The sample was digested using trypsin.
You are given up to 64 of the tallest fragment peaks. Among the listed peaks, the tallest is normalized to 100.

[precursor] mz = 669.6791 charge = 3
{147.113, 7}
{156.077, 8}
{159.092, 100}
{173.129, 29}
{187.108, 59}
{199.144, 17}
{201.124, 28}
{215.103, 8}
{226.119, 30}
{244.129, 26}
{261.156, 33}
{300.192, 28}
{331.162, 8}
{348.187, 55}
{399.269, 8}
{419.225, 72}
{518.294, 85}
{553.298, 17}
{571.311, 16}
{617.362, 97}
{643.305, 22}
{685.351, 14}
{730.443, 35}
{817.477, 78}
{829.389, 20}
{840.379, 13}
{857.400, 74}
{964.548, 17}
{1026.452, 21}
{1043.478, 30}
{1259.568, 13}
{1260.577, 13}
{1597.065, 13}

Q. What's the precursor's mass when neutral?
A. 2006.015 Da, where the mass equals 3 times (m/z − 1.00728).

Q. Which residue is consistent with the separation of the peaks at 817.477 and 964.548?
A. They sit 147.071 apart, and that matches phenylalanine (F) (residue mass 147.068).

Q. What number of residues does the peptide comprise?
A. Peptide length = 18 residues.

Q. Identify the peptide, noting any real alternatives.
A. DVDKLNGDWFSIVVASNK
How sure: 0.99

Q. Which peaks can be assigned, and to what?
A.
m/z 147.113: y1
m/z 159.092: imm(W)
m/z 173.129: internal SI-28
m/z 187.108: a2
m/z 199.144: internal VV
m/z 201.124: internal SI
m/z 215.103: b2
m/z 244.129: y2-17
m/z 261.156: y2
m/z 300.192: internal SIV
m/z 331.162: y3-17
m/z 348.187: y3
m/z 419.225: y4
m/z 518.294: y5
m/z 553.298: b5-18
m/z 571.311: b5
m/z 617.362: y6
m/z 685.351: b6
m/z 730.443: y7
m/z 817.477: y8
m/z 840.379: b8-17
m/z 857.400: b8
m/z 964.548: y9
m/z 1026.452: b9-17
m/z 1043.478: b9
m/z 1259.568: b11-18
m/z 1260.577: b11-18 iso1

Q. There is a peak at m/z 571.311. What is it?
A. Ion: b5. m/z: 571.311. Corresponds to the first 5 residues (DVDKL), charge 1+.

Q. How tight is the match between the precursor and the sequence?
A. We calculate m/z 669.6776, so the error is +2.3 ppm.